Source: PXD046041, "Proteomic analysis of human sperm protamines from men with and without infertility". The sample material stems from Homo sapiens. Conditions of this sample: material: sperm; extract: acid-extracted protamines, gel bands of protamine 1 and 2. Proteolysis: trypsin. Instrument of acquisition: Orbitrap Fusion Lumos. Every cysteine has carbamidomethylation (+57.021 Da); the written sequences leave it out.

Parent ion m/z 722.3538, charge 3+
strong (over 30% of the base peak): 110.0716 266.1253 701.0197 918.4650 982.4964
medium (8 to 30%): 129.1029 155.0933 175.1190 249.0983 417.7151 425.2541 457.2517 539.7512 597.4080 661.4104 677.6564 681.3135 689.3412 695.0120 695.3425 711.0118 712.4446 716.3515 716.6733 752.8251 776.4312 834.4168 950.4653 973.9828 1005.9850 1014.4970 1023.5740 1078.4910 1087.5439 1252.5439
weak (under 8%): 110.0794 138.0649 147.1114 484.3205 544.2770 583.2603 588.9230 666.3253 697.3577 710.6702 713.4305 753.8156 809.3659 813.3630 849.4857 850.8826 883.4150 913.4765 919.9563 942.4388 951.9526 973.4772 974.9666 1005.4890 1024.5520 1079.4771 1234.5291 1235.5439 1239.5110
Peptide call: HQSLRPDEDSSHDLM[+15.9949]LLR (confidence 0.99)
Elemental formula: C89H145N29O32S
Monoisotopic mass: 2164.0331 Da
Error: +3.0 ppm
Explained intensity: 71%
Bonds covered: 10 of 17
Protein match: Kallikrein-2 (KLK2, P20151)
Neutral mass: 2164.040 Da
Residues the ladder does not order: S3-D7, E8-D9, M15-L17
Explained peaks:
110.0716	Imm-H
175.1190	y1
249.0983	b2-NH3
266.1253	b2
417.7151	b7++
425.2541	y7-CH4SO++
457.2517	y7++
484.3205	y4-CH4SO
539.7512	b9++
544.2770	y9++
583.2603	b10++
597.4080	y5-CH4SO
661.4104	y5
666.3253	y11++
701.0197	precursor-CH4SO+++
716.3515	precursor-H2O+++
716.6733	precursor-NH3+++
752.8251	b13++
776.4312	y6
809.3659	b14++
834.4168	b7
913.4765	y7
918.4650	y16-CH4SO++
950.4653	y16++
982.4964	y8-H2O
1005.4890	y17-H2O++
1005.9850	y17-NH3++
1014.4970	y17++
1078.4910	b9
1087.5439	y9
1234.5291	b11-H2O
1235.5439	b11-NH3
1252.5439	b11